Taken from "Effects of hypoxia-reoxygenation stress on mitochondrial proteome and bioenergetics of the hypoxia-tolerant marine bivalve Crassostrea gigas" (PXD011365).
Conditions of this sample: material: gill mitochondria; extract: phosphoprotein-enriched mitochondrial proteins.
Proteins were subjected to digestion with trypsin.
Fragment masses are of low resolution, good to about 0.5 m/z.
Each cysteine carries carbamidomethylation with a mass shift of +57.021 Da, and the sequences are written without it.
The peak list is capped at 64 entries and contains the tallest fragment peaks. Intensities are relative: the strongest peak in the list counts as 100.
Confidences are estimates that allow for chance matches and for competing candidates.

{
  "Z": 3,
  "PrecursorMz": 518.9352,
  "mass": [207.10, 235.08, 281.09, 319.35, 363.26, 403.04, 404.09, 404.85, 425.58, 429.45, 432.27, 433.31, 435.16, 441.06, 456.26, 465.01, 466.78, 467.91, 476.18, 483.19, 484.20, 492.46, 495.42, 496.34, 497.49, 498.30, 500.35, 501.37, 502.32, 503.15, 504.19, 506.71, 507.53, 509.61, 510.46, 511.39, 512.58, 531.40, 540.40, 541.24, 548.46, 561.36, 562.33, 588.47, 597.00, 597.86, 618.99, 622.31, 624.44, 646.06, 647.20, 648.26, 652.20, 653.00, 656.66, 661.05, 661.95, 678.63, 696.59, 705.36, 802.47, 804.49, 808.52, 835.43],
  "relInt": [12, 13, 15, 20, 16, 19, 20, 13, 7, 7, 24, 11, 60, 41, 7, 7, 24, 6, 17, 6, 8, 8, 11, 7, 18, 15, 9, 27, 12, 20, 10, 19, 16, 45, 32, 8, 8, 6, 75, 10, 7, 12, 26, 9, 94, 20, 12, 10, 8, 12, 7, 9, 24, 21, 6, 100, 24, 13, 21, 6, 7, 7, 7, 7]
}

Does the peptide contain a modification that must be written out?
No modifications to list.

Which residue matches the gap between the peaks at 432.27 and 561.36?
The residue mass of glutamate (E) is 129.04, which matches the gap of 129.09.

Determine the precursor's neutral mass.
1553.784 Da, from (m/z − 1.00728) × 3.

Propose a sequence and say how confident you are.
YAQLFKDQEISGR [99%]

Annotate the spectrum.
* 207.10 = a2
* 235.08 = b2
* 319.35 = y3
* 363.26 = b3
* 403.04 = y7²⁺
* 432.27 = y4
* 441.06 = y11³⁺
* 466.78 = y8²⁺
* 476.18 = b4
* 531.40 = y9-H2O²⁺
* 540.40 = y9²⁺
* 561.36 = y5
* 562.33 = b9²⁺
* 597.00 = y10²⁺
* 618.99 = b10²⁺
* 661.05 = y11²⁺
* 696.59 = y12²⁺
* 804.49 = y7

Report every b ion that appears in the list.
b2, b3, b4, b9 and b10.

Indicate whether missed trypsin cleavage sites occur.
1 missed: after K6.

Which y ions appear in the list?
y3, y4, y5, y7, y8, y9, y10, y11 and y12.